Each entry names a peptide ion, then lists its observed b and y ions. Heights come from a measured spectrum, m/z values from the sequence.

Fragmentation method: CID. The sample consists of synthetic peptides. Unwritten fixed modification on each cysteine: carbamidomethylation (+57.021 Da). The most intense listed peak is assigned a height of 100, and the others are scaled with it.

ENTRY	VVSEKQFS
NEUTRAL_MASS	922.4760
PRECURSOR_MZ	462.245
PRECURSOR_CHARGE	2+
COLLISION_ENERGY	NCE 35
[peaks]
{199.144, 28} "b2+"
{253.118, 3} "y2+"
{286.176, 2} "b3+"
{363.177, 3} "y6++"
{409.724, 11} "b7++"
{412.711, 1} "y7++"
{415.219, 2} "b4+"
{509.272, 3} "y4+"
{543.314, 1} "b5+"
{638.314, 3} "y5+"
{671.372, 5} "b6+"
{725.346, 100} "y6+"
{818.441, 9} "b7+"
{824.415, 2} "y7+"
$$$$

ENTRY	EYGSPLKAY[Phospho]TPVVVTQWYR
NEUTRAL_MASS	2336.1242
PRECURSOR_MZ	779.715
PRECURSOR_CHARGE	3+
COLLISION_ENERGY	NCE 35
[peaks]
{326.664, 2} "y4++"
{338.182, 21} "y2+"
{377.188, 3} "y5++"
{426.722, 5} "y6++"
{437.167, 1} "b4+"
{476.256, 17} "y7++"
{524.262, 41} "y3+"
{525.790, 14} "y8++"
{534.219, 2} "b5+"
{545.236, 2} "b9++"
{574.317, 50} "y9++"
{595.760, 2} "b10++"
{624.840, 5} "y10++"
{644.286, 13} "b11++"
{647.304, 7} "b6+"
{652.320, 40} "y4+"
{693.821, 44} "b12++"
{743.355, 94} "b13++"
{746.355, 2} "y11++"
{753.368, 100} "y5+"
{792.889, 31} "b14++"
{843.413, 33} "b15++"
{846.436, 3} "b8+"
{852.436, 66} "y6+"
{902.463, 1} "y14++"
{907.442, 19} "b16++"
{950.990, 5} "y15++"
{951.505, 66} "y7+"
{994.506, 1} "y16++"
{1000.482, 51} "b17++"
{1023.016, 8} "y17++"
{1050.573, 7} "y8+"
{1082.014, 39} "b18++"
{1089.465, 2} "b9+"
{1147.626, 6} "y9+"
{1190.513, 24} "b10+"
{1386.634, 13} "b12+"
{1485.703, 2} "b13+"
{1584.771, 1} "b14+"
$$$$

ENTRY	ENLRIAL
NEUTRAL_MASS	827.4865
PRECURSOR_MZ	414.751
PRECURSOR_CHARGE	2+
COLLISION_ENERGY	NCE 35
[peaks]
{132.102, 100} "y1+"
{203.139, 52} "y2+"
{244.093, 11} "b2+"
{316.223, 22} "y3+"
{349.203, 44} "b6++"
{350.229, 15} "y6++"
{357.177, 11} "b3+"
{472.324, 41} "y4+"
{513.278, 7} "b4+"
{585.408, 26} "y5+"
{626.362, 19} "b5+"
{697.399, 59} "b6+"
$$$$

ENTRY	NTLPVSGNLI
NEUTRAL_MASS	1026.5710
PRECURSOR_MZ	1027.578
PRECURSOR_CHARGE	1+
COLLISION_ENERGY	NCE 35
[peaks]
{329.182, 2} "b3+"
{503.282, 4} "y5+"
{525.303, 3} "b5+"
{612.335, 4} "b6+"
{699.404, 100} "y7+"
{783.400, 5} "b8+"
{812.488, 13} "y8+"
{896.484, 23} "b9+"
$$$$

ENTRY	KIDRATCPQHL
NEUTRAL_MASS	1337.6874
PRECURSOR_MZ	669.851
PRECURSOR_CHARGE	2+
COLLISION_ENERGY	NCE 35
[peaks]
{269.161, 17} "y2+"
{357.213, 6} "b3+"
{491.748, 2} "y8++"
{494.272, 18} "y4+"
{513.314, 2} "b4+"
{535.774, 4} "b9++"
{549.261, 6} "y9++"
{584.352, 2} "b5+"
{604.304, 100} "b10++"
{605.803, 12} "y10++"
{654.303, 10} "y5+"
{685.399, 4} "b6+"
{755.350, 10} "y6+"
{826.388, 3} "y7+"
{845.430, 7} "b7+"
{942.483, 3} "b8+"
{982.489, 9} "y8+"
{1070.541, 36} "b9+"
{1097.516, 4} "y9+"
$$$$

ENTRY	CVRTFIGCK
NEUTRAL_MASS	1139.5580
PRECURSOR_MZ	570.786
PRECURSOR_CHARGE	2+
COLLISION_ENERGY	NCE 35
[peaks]
{239.128, 1} "y4++"
{260.106, 4} "b2+"
{307.143, 20} "y2+"
{364.165, 56} "y3+"
{389.207, 6} "b6++"
{416.207, 10} "b3+"
{417.718, 3} "b7++"
{441.237, 8} "y7++"
{477.249, 18} "y4+"
{490.771, 5} "y8++"
{497.733, 8} "b8++"
{517.255, 16} "b4+"
{624.317, 8} "y5+"
{664.324, 32} "b5+"
{725.365, 19} "y6+"
{777.408, 100} "b6+"
{834.429, 69} "b7+"
{881.466, 14} "y7+"
{994.460, 62} "b8+"
$$$$

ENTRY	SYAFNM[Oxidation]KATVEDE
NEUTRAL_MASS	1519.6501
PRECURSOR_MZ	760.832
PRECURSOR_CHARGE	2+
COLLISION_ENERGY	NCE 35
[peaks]
{251.103, 6} "b2+"
{263.087, 12} "y2+"
{322.140, 8} "b3+"
{392.130, 22} "y3+"
{396.193, 3} "y7++"
{429.694, 3} "b7++"
{465.213, 2} "b8++"
{469.208, 9} "b4+"
{469.710, 4} "y8++"
{491.198, 15} "y4+"
{515.737, 5} "b9++"
{526.732, 6} "y9++"
{565.271, 10} "b10++"
{583.251, 4} "b5+"
{592.246, 21} "y5+"
{600.266, 13} "y10++"
{629.792, 100} "b11++"
{635.785, 31} "y11++"
{663.283, 7} "y6+"
{687.306, 65} "b12++"
{717.316, 16} "y12++"
{730.286, 8} "b6+"
{791.378, 9} "y7+"
{858.381, 7} "b7+"
{929.419, 26} "b8+"
{938.414, 7} "y8+"
{1030.466, 31} "b9+"
{1052.456, 27} "y9+"
{1129.535, 77} "b10+"
{1199.525, 10} "y10+"
{1258.577, 26} "b11+"
{1270.562, 6} "y11+"
$$$$

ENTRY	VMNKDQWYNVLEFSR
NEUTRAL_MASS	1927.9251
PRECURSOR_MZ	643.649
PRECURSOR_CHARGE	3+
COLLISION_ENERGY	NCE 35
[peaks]
{231.116, 3} "b2+"
{262.151, 5} "y2+"
{326.177, 4} "y5++"
{358.673, 1} "b6++"
{375.711, 2} "y6++"
{409.219, 29} "y3+"
{432.732, 4} "y7++"
{451.713, 5} "b7++"
{473.254, 11} "b4+"
{514.264, 13} "y8++"
{533.245, 19} "b8++"
{538.262, 65} "y4+"
{588.281, 7} "b5+"
{590.266, 29} "b9++"
{607.304, 7} "y9++"
{651.346, 100} "y5+"
{671.333, 2} "y10++"
{696.342, 14} "b11++"
{716.340, 10} "b6+"
{728.846, 2} "y11++"
{750.414, 21} "y6+"
{760.864, 16} "b12++"
{834.398, 15} "b13++"
{849.915, 32} "y13++"
{864.457, 35} "y7+"
{877.914, 4} "b14++"
{902.419, 15} "b7+"
{915.436, 6} "y14++"
{1027.521, 5} "y8+"
{1065.482, 7} "b8+"
{1179.525, 3} "b9+"
{1278.594, 1} "b10+"
$$$$

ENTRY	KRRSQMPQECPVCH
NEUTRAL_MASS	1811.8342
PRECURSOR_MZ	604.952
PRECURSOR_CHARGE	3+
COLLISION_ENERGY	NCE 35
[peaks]
{316.107, 22} "y2+"
{394.221, 2} "b6++"
{506.777, 7} "b8++"
{512.229, 10} "y4+"
{513.710, 5} "y8++"
{571.298, 27} "b9++"
{643.260, 5} "y10++"
{651.314, 12} "b10++"
{672.259, 5} "y5+"
{699.840, 7} "b11++"
{749.374, 100} "b12++"
{764.826, 2} "y12++"
{829.390, 44} "b13++"
{1026.413, 2} "y8+"
$$$$

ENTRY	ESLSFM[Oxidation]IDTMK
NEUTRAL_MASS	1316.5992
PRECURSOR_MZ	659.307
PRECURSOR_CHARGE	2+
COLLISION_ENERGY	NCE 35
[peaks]
{217.082, 2} "b2+"
{278.153, 8} "y2+"
{330.166, 3} "b3+"
{379.201, 20} "y3+"
{417.198, 6} "b4+"
{451.212, 7} "y7++"
{494.228, 68} "y4+"
{551.270, 42} "y9++"
{564.266, 4} "b5+"
{594.786, 6} "y10++"
{607.312, 44} "y5+"
{711.302, 3} "b6+"
{754.347, 100} "y6+"
{824.386, 4} "b7+"
{901.416, 72} "y7+"
{939.413, 6} "b8+"
{988.448, 65} "y8+"
{1040.460, 3} "b9+"
{1101.532, 10} "y9+"
{1171.501, 4} "b10+"
$$$$